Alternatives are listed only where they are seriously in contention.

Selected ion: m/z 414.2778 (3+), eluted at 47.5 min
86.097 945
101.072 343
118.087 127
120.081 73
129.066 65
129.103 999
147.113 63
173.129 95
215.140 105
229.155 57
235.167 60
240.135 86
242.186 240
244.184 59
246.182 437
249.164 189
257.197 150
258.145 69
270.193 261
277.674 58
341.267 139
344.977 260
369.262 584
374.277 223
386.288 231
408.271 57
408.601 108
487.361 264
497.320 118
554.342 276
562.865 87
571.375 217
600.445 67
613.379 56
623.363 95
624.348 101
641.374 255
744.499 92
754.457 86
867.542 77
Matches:
1. RLVQGSILKKV, 0.99
Modified residues: none | Molecular formula: C56H105N17O14 | Monoisotopic mass: 1239.8027 Da | Error: +7.1 ppm | Explained intensity: 71% | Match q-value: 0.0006 | From protein: Proliferating cell nuclear antigen (PCNA, P12004) | Protein positions: 5-15 | Residues the ladder does not order: R1-L2
Interpreted peaks:
86.097: immonium L/I
101.072: immonium Q
118.087: y1
229.155: y2-NH3
240.135: internal GSI-H2O
242.186: internal LK
244.184: y4 2+
246.182: y2
249.164: b4 2+
257.197: internal KK
258.145: internal GSI
270.193: b2
277.674: b5 2+
341.267: a3
369.262: b3
374.277: y3
408.271: precursor-H2O 3+
408.601: precursor-NH3 3+
487.361: y4
497.320: b4
554.342: b5
600.445: y5
613.379: a6
623.363: b6-H2O
624.348: b6-NH3
641.374: b6
744.499: y7
754.457: b7
867.542: b8

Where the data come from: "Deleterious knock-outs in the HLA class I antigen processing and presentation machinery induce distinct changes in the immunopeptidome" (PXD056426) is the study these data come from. Sample species: Homo sapiens. Experimental condition: strain: HAP1; material: cultured cells; extract: HLA class I immunopeptides (W6/32 immunoprecipitation). Digestion protocol: none (no protease). MS2 spectra: HCD, acquired on Q Exactive HF.